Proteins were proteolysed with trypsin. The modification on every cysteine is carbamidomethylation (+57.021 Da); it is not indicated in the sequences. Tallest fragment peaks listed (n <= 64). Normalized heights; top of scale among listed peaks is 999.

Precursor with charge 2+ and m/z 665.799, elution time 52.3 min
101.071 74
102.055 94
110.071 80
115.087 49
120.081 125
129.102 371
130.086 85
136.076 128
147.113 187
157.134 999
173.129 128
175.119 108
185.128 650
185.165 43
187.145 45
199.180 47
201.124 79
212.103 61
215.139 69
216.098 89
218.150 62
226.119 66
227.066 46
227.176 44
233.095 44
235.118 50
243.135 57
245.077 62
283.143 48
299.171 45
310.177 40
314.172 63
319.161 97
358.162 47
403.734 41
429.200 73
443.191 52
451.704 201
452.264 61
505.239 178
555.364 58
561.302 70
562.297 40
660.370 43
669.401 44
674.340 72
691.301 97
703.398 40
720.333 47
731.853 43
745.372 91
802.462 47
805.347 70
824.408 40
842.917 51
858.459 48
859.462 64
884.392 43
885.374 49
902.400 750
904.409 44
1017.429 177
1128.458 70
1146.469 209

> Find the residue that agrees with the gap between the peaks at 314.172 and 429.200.
Spacing 115.028 -> aspartate (D), residue mass 115.027.

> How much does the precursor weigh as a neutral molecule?
1329.583 Da = 2 × (m/z − 1.00728).

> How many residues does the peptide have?
12 residues.

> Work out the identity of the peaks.
y1 +K	147.113
y3 +GD	319.161
y4 +W	505.239
y6 +GE	691.301
y7 +N	805.347
y8 +P	902.400
y8 2+	451.704
y9 +D	1017.429
y10 +E	1146.469
b2 +AL	185.128
b3 +E	314.172
b4 +D	429.200
y1-H2O	129.102
y1-NH3	130.086
y8-H2O	884.392
y8-NH3	885.374
y8-NH3 2+	443.191
y10-H2O	1128.458
a2	157.134
int(PN)	212.103
int(LE-CO)	215.139
int(ED-H2O)	227.066
int(LE)	243.135
int(ED)	245.077
int(LED)	358.162
E immonium	102.055

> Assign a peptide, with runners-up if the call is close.
  ALEDPNGEWGDK (prob. 99%)

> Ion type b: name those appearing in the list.
b2, b3 and b4.

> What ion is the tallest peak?
m/z 157.134 is labelled a2, which refers to the first 2 residues (AL), charge 1+, minus CO.